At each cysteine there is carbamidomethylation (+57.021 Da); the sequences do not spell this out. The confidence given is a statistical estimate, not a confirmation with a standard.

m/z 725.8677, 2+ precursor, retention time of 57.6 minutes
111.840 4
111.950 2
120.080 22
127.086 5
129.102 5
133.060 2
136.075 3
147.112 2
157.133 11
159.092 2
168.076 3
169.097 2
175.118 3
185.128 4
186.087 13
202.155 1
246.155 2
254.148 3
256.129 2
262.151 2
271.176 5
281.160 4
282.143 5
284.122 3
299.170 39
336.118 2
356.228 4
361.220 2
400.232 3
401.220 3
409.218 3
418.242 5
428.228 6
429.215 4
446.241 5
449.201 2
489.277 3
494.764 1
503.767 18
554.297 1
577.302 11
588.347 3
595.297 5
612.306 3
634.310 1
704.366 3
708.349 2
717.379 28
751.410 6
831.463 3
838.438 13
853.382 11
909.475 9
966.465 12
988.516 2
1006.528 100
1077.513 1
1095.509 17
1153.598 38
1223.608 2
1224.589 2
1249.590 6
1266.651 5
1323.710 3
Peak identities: 175.12 (y1 +R) | 246.16 (y2 +A) | 409.22 (y3 +Y) | 595.30 (y4 +W) | 853.38 (y6 +EE) | 966.47 (y7 +L) | 1095.51 (y8 +E) | 185.13 (b2 +AI) | 356.23 (b3 +K[Carbamyl]) | 1249.59 (y9-NH3) | 157.13 (a2) | 136.08 (Imm-Y) | 159.09 (Imm-W)
Proposed sequence: AIK[Carbamyl]ELEEWYAR (confidence 70%) or [Carbamyl]-AIKELEEWYAR (confidence 15%)
These differ only in where the modification sits.
Measured neutral mass: 1449.721 Da

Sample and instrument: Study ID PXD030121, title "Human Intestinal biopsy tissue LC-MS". This one is from Homo sapiens. The digest was prepared with trypsin. These are HCD spectra acquired on Orbitrap Exploris 480.